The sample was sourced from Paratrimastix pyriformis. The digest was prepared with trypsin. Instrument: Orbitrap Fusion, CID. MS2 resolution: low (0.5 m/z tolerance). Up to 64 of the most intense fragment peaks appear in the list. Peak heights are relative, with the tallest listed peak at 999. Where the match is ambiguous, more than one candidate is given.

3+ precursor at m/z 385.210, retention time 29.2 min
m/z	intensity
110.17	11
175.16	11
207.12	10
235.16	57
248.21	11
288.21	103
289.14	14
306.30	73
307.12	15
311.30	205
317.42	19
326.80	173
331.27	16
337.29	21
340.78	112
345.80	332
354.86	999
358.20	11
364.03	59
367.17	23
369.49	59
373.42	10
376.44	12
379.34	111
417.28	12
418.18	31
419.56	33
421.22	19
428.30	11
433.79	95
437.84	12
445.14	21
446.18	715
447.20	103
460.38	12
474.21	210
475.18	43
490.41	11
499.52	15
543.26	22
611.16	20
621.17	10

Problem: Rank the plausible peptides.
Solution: [TMT6plex]-SEPHGEIR
Confidence: 99%
Next best: nothing close

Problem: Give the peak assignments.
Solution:
| m/z | ion |
|---|---|
| 288.21 | y2 +IR |
| 474.21 | y4 +GE |
| 306.30 | y5++ +H |
| 354.86 | y6++ +P |
| 446.18 | b2 +[TMT6plex]-SE |
| 543.26 | b3 +P |
| 340.78 | b4++ +H |
| 433.79 | b6++ +GE |
| 345.80 | y6-H2O++ |
| 418.18 | a2 |
| 379.34 | precursor-H2O+++ |
| 447.20 | b2 M+1 |
| 475.18 | y4 M+1 |

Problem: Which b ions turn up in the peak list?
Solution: b2, b3, b4 and b6.